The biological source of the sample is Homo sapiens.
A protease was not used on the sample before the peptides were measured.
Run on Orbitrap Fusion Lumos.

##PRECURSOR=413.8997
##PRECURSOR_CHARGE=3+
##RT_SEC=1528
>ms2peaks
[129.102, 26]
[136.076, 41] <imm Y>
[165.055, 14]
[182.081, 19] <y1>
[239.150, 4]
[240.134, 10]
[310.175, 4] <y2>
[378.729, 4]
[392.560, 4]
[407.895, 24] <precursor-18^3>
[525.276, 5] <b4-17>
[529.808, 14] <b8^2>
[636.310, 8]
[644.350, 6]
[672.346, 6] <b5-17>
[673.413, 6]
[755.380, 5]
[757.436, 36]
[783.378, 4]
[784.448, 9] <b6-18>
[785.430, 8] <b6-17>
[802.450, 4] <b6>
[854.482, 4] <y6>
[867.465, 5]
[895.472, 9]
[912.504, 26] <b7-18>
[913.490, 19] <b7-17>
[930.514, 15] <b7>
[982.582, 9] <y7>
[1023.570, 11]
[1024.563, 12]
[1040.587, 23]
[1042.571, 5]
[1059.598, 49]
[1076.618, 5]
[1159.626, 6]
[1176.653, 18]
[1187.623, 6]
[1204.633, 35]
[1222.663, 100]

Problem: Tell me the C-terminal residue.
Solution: The residue is tyrosine (Y).

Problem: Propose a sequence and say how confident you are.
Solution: QEKRFIQKY (99%)

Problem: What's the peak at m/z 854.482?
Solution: The peak at m/z 854.482 is y6: the last 6 residues (RFIQKY), charge 1+.

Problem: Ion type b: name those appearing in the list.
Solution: b6, b7 and b8.